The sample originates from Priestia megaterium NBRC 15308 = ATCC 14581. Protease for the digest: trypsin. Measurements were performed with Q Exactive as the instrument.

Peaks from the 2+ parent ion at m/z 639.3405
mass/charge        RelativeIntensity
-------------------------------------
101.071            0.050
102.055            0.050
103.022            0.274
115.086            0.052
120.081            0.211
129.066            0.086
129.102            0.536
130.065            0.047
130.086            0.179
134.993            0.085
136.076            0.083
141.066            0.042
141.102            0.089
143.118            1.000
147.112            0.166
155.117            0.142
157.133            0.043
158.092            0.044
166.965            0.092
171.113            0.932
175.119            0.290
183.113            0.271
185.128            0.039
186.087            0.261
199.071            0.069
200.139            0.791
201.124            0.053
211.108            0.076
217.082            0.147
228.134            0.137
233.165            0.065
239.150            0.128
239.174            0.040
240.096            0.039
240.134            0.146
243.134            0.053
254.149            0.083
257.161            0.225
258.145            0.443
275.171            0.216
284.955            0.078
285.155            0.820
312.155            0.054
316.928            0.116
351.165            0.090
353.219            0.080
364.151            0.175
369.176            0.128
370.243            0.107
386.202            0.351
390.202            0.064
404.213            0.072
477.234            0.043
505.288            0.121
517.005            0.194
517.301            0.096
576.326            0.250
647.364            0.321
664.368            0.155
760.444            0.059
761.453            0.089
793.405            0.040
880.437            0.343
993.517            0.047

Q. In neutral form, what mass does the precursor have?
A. 1276.666 Da [(m/z − 1.00728) × 2].

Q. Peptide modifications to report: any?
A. None.

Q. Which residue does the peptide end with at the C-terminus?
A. Lysine, written K.

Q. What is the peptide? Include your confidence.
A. VANISEFLEQK, 0.99

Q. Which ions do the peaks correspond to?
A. 101.071 immonium Q, 102.055 immonium E, 120.081 immonium F, 129.102 y1-H2O+, 130.086 y1-NH3+, 143.118 a2+, 147.112 y1+, 158.092 int. AN-CO, 171.113 b2+, 183.113 int. IS-H2O, 186.087 int. AN, 199.071 int. SE-H2O, 200.139 int. NI-CO, 201.124 int. IS, 217.082 int. SE, 228.134 int. NI, 243.134 int. LE, 257.161 a3+, 258.145 y2-NH3+, 275.171 y2+, 285.155 b3+, 364.151 int. SEF, 386.202 y3-H2O+, 390.202 int. EFL, 404.213 y3+, 477.234 int. ISEF, 517.301 y4+, 664.368 y5+, 793.405 y6+, 880.437 y7+, 993.517 y8+

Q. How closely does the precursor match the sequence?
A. We calculate m/z 639.3404, so the error is +0.1 ppm.

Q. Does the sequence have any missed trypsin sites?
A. There are none.